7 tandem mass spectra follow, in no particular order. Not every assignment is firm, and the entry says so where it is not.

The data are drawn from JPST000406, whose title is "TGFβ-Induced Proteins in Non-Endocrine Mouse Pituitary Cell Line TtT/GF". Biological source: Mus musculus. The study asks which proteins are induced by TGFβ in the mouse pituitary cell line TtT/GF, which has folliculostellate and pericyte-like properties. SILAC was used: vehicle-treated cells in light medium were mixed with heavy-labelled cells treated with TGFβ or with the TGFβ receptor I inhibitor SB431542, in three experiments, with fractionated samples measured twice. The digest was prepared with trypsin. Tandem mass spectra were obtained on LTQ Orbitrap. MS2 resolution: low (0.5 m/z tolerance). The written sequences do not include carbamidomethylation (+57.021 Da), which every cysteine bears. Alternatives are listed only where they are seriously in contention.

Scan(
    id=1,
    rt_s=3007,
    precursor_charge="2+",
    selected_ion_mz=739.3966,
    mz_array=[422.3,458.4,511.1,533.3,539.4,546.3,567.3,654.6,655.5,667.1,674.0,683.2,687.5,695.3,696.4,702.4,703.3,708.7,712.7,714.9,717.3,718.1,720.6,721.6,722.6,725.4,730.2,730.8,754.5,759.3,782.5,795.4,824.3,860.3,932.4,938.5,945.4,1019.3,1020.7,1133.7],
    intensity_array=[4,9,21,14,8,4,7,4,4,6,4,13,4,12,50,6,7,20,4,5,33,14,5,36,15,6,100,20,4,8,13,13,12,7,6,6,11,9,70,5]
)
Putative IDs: {"SSGLLPVGQQVCAR[Label:13C(6)]": 0.30}
Explained peaks: 730.2 -> p-H2O++ | 1020.7 -> y9 | 511.1 -> y9++ or y4 | 824.3 -> y7 | 458.4 -> b5 | 567.3 -> y10++ | 1133.7 -> y10 | 654.6 -> b7

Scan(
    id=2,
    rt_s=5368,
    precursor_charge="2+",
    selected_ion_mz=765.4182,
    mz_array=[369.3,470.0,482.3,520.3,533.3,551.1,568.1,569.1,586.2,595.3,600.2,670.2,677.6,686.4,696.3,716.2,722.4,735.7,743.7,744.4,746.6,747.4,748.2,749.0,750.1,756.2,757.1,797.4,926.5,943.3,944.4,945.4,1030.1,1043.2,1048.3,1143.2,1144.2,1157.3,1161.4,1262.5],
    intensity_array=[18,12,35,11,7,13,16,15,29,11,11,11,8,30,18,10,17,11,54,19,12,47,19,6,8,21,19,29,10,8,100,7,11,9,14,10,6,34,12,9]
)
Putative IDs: {"GTDVNVFTTILTSR[Label:13C(6)]": 0.99}
Explained peaks: 944.4 -> y8 | 482.3 -> y4 | 1157.3 -> y10 | 686.4 -> y12++ | 797.4 -> y7 | 586.2 -> b6 | 756.2 -> p-H2O++ | 369.3 -> y3 | 696.3 -> y6 | 568.1 -> b6-H2O | 1048.3 -> b10 | 1161.4 -> b11 | 470.0 -> b5-NH3 | 595.3 -> y5 | 716.2 -> b7-NH3 | 1262.5 -> b12 | 945.4 -> y8 M+1

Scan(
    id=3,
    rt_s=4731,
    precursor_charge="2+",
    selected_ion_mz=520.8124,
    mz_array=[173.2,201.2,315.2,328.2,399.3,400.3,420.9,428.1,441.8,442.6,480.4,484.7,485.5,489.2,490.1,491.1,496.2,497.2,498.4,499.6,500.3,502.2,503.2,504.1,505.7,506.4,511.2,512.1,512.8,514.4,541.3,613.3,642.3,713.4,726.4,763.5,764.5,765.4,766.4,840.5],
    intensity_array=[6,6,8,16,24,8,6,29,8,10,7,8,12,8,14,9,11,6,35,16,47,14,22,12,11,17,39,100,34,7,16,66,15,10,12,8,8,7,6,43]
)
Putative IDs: {"SLNILTAFR[Label:13C(6)]": 0.99}
Explained peaks: 512.1 -> p-H2O++ | 613.3 -> y5 | 500.3 -> y4 | 840.5 -> y7 | 428.1 -> b4 | 399.3 -> y3 | 541.3 -> b5 | 328.2 -> y2 | 642.3 -> b6 | 726.4 -> y6 | 713.4 -> b7 | 315.2 -> b3 | 173.2 -> a2 | 201.2 -> b2 | 420.9 -> y7++

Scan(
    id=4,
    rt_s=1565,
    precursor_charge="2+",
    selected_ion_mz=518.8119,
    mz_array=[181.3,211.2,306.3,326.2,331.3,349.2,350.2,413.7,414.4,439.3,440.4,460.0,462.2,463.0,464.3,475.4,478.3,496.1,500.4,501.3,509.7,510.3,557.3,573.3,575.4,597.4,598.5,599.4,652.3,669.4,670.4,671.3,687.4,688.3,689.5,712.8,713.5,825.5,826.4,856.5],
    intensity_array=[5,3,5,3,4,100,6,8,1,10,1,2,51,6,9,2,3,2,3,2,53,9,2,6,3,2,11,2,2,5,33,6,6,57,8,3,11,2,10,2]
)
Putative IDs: {"LPLDK[Label:13C(6)]DPAR[Label:13C(6)]": 0.99}
Explained peaks: 349.2 -> y3 | 688.3 -> b6 | 509.7 -> p-H2O++ | 462.2 -> y8++ | 670.4 -> b6-H2O | 713.5 -> y6 | 598.5 -> y5 | 439.3 -> b4 | 826.4 -> y7 | 464.3 -> y4 | 413.7 -> y7++ | 689.5 -> b6 M+1 | 573.3 -> b5 | 350.2 -> y3 M+1 | 306.3 -> b3-H2O | 181.3 -> y1 | 331.3 -> y3-H2O | 211.2 -> b2 | 599.4 -> y5 M+1 | 856.5 -> b8 | 440.4 -> b4 M+1

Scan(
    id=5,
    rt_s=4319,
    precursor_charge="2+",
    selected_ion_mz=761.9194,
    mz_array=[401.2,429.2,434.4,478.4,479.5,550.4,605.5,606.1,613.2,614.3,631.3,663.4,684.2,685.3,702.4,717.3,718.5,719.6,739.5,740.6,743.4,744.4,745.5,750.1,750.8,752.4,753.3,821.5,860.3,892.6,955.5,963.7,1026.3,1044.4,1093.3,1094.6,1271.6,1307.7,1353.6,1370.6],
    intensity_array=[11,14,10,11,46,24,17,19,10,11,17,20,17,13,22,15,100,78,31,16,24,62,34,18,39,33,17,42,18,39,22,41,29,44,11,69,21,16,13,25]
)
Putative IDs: {"SQNVMAAASIANIVK[Label:13C(6)]": 0.99}
Explained peaks: 718.5 -> y14++ | 1094.6 -> y11 | 479.5 -> y4 | 1044.4 -> b11 | 821.5 -> y8 | 963.7 -> y10 | 892.6 -> y9 | 750.8 -> y7 | 752.4 -> p-H2O++ | 1026.3 -> b11-H2O | 1370.6 -> b14 | 550.4 -> y5 | 702.4 -> b7 | 955.5 -> b10-H2O | 1271.6 -> b13 | 663.4 -> y6 | 860.3 -> b9 | 631.3 -> b6 | 684.2 -> b7-H2O | 1307.7 -> y13 | 429.2 -> b4 | 1353.6 -> b14-NH3 | 401.2 -> a4 | 614.3 -> b6-NH3 | 613.2 -> b6-H2O

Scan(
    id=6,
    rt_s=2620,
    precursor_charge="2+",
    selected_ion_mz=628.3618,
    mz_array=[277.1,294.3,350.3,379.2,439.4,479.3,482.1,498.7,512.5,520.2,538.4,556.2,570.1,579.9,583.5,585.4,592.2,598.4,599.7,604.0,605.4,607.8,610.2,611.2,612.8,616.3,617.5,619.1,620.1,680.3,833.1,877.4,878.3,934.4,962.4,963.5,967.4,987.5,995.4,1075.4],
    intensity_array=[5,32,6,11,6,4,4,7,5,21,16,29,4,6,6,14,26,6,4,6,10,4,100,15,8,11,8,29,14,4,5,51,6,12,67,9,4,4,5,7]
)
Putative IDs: {"SER[Label:13C(6)]PPIFEIR[Label:13C(6)]": 0.99}
Explained peaks: 962.4 -> b8 | 877.4 -> y7 | 294.3 -> y2 | 556.2 -> b5-NH3 | 619.1 -> p-H2O++ | 520.2 -> y8++ | 538.4 -> b9++ | 934.4 -> a8 | 379.2 -> b3 | 963.5 -> b8 M+1 | 1075.4 -> b9 | 878.3 -> y7 M+1 | 439.4 -> y7++ | 277.1 -> y2-NH3 | 570.1 -> y4

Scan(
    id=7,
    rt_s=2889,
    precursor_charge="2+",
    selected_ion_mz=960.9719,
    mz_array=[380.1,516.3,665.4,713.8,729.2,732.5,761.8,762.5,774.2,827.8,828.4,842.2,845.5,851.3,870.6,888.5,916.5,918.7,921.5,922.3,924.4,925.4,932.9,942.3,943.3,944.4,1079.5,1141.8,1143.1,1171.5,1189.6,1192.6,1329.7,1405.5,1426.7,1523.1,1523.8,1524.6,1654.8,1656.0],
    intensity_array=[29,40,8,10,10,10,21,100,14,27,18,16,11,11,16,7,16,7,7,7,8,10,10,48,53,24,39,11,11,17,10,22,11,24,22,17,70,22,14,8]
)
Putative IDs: {"HEMPPHIYAITDTAYR[Label:13C(6)]": 0.99}
Explained peaks: 762.5 -> y13++ | 1523.8 -> y13 | 516.3 -> y4 | 1079.5 -> y9 | 380.1 -> b3-H2O | 827.8 -> y14++ | 1405.5 -> b12 | 1192.6 -> y10 | 1426.7 -> y12 | 916.5 -> y8 | 1654.8 -> y14 | 1329.7 -> y11 | 845.5 -> y7 | 729.2 -> b6 | 713.8 -> y12++ | 1189.6 -> b10 | 732.5 -> y6 | 665.4 -> y11++ | 1656.0 -> y14 M+1